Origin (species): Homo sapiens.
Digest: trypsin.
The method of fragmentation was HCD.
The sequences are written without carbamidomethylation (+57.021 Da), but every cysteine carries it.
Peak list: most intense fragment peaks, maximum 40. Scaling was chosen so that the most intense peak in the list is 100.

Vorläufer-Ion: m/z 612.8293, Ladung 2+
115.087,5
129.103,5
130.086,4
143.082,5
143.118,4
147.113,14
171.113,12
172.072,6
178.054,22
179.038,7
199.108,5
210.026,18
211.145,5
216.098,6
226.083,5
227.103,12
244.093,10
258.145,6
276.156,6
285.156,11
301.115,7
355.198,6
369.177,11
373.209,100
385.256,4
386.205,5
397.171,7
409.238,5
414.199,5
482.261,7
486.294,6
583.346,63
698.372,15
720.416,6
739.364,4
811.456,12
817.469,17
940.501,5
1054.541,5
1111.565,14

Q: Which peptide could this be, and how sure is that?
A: LGNELDPLPEK
Posterior probability: 99%

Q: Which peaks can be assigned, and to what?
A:
147.113: y1
276.156: y2
373.209: y3
486.294: y4
583.346: y5
698.372: y6
811.456: y7
940.501: y8
1054.541: y9
1111.565: y10
171.113: b2
285.156: b3
414.199: b4
739.364: b7
129.103: y1-18
130.086: y1-17
258.145: y2-18
355.198: y3-18
397.171: b4-17
143.118: a2
386.205: a4
172.072: internal-GN
199.108: internal-PE-28
211.145: internal-PL
216.098: internal-NE-28
226.083: internal-NE-18
227.103: internal-PE
244.093: internal-NE
301.115: internal-GNE

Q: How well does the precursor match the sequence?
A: A theoretical m/z of 612.8272 puts the error at +3.5 ppm.

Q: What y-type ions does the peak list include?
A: y1, y2, y3, y4, y5, y6, y7, y8, y9 and y10.